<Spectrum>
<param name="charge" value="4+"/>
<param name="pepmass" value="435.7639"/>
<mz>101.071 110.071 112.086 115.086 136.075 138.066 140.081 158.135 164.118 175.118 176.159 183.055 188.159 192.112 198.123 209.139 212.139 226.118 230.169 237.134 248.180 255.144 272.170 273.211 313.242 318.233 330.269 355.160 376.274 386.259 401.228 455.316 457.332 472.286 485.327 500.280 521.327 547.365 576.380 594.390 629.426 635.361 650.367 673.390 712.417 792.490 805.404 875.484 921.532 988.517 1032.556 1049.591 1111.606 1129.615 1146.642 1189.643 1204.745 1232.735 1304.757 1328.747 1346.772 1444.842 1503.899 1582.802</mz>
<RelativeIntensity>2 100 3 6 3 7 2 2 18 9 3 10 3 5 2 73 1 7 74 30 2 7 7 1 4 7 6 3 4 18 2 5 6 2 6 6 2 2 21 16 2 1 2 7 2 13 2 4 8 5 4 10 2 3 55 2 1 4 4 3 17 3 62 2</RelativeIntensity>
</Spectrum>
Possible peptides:
1. HVK[TMT6plex]PQEYK[TMT6plex]PR (99%)
Chemical formula: C74[13C]8H132N20[15N]2O19; Calculated monoisotopic mass: 1739.0248 Da; Explained intensity: 76%; Bonds covered: 8 of 9; Source protein: Gelsolin-like domain-containing protein (NEMVEDRAFT_v1g158484, A7RGV0); Taxon: Nematostella vectensis; Measured neutral mass: 1739.026 Da; Stretches of unproven order: H1-V2
Annotation: Q immonium (101.07), H immonium (110.07), R-NH3 immonium (112.09), Y immonium (136.08), y1 (175.12), PQ-CO internal (198.12), a2 (209.14), PQ internal (226.12), whole tag (230.17), b2 (237.13), y2-NH3 (255.14), y2 (272.17), PQE internal (355.16), K[TMT6plex]P internal (455.32), VK[TMT6plex] internal (457.33), YK[TMT6plex] internal (521.33), b3-H2O (576.38), b3 (594.39), y3 (629.43), EYK[TMT6plex] internal (650.37), K[TMT6plex]PQE internal (712.42), y4 (792.49), PQEYK[TMT6plex] internal (875.48), y5 (921.53), y6-NH3 (1032.56), y6 (1049.59), b7 (1111.61), y7-NH3 (1129.62), y7 (1146.64), y8 (1503.90)

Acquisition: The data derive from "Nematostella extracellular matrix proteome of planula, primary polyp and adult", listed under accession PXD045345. The analysed material came from Nematostella vectensis. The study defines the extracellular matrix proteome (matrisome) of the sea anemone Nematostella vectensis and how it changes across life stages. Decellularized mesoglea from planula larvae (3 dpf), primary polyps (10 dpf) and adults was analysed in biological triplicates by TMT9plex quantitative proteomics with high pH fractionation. Recorded for this sample: material: decellularized mesoglea (extracellular matrix). Protein cleavage by trypsin. Mass spectrometer: Q Exactive.